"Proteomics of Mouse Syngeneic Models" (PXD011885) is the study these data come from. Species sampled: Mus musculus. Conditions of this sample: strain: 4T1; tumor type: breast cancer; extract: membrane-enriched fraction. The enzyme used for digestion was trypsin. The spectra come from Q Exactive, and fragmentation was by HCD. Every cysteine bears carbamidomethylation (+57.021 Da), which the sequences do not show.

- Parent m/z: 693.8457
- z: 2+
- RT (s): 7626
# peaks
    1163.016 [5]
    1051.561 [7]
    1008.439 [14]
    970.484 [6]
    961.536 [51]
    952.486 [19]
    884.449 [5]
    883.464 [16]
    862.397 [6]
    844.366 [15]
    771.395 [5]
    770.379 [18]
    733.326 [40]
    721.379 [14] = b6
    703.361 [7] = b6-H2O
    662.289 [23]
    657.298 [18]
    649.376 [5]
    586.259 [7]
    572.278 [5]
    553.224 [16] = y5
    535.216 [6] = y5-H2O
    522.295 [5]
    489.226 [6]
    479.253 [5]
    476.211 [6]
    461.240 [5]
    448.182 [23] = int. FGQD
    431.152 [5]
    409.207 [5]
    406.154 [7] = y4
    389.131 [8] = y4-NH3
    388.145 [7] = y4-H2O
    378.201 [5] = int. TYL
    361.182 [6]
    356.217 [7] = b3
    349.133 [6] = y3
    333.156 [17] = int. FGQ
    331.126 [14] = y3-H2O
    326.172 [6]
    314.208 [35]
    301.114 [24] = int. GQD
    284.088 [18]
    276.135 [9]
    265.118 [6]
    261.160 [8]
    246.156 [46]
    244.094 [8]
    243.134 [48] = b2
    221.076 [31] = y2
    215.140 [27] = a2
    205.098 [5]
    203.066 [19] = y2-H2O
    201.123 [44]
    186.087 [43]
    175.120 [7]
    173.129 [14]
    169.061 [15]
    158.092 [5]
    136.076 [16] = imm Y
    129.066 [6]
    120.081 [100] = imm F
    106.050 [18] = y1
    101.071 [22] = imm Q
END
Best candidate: LELTTYLFGQDS (0.99)
Molecular formula: C63H95N13O22 | Error: +3.9 ppm | Cleavages seen: 8 of 11 | Organism: Mus musculus | Order not shown by the fragments: L1-E2, T4-Y6
Looks chimeric with: FSDHVALLSVFQAWDDAR, 3+, precursor 693.01. Ions: y1 175.120, y2 246.156, y3 361.182, y4 476.211, b5 586.259, b6 657.298, y5 662.289, y6 733.326, b7 770.379, b8 883.464